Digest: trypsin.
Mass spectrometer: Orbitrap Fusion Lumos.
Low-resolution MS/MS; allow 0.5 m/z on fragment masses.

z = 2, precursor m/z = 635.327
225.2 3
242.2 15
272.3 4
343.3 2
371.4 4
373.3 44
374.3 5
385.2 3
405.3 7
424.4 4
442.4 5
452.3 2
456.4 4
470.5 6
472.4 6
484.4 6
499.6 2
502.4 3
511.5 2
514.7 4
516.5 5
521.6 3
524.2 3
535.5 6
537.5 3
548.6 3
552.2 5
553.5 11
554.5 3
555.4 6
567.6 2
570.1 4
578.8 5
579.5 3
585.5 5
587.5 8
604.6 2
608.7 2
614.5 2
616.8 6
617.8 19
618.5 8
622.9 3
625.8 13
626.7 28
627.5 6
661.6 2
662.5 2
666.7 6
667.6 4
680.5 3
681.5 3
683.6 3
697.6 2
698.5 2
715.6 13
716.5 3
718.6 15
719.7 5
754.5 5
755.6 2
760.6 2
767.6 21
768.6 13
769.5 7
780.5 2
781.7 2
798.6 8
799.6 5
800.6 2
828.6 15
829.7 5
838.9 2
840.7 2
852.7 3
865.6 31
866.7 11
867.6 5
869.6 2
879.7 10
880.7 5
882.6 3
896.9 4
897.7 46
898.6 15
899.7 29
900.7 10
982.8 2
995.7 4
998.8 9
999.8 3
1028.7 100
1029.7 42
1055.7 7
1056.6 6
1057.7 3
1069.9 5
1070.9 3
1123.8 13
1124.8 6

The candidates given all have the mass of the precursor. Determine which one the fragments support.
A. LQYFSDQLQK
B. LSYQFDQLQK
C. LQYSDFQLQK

It is A, LQYFSDQLQK. b and y ions matched to peaks: 13 for A, 8 for B and 11 for C.

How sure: very high, 99%
Ion assignments:
y8: 1028.7
y8 M+1: 1029.7
y7: 865.6
prec-H2O^2: 626.7
b2: 242.2
y6: 718.6
b9: 1123.8
y7 M+1: 866.7
b3: 405.3
b4-NH3: 535.5
b9 M+1: 1124.8
b6: 754.5
y4: 516.5
y6 M+1: 719.7
y3-NH3: 371.4
b8: 995.7
b7: 882.6
y5-NH3: 614.5
b6 M+1: 755.6